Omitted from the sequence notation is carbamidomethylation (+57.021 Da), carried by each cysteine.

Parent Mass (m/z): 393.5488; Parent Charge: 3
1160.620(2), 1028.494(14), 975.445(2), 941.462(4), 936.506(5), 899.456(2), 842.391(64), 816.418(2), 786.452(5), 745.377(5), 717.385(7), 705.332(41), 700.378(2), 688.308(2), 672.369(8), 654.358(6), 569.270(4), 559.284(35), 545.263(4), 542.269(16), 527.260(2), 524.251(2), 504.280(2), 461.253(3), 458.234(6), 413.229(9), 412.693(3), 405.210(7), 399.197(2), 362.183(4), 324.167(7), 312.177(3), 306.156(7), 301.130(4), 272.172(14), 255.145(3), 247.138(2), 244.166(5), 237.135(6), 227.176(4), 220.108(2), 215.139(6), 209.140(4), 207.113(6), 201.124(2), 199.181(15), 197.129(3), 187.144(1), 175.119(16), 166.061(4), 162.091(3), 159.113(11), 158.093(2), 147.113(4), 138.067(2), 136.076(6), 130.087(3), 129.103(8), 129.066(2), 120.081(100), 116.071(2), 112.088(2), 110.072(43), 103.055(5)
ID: EIHVFHATPK, 90%
Mods: none
Monoisotopic mass: 1177.6244 Da
Intensity explained: 33%
Backbone bonds with an ion: 4 of 9
Protein match: Acetyl-CoA carboxylase, putative (Tb08.10K10.720, Q57YR7)
Residues: 1183-1192
Species: Trypanosoma brucei
Assigned peaks:
- 120.081: immonium F
- 110.072: immonium H
- 129.103: y1-H2O
- 215.139: a2
- 244.166: y2
- 745.377: b6-H2O
- 936.506: y8
- 362.183: b3-H2O
- 147.113: y1
- 130.087: y1-NH3
- 461.253: b4-H2O
- 700.378: y6
- 816.418: b7-H2O

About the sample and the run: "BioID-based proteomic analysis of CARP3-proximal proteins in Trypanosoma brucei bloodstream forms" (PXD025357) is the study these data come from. Taxon: Trypanosoma brucei. The sample: material: cells; time: bloodstream form. Enzymatic digestion was performed using trypsin. The mass spectrometer was Q Exactive. Processing: isotope clusters collapsed and converted to charge 1; other peaks left as measured.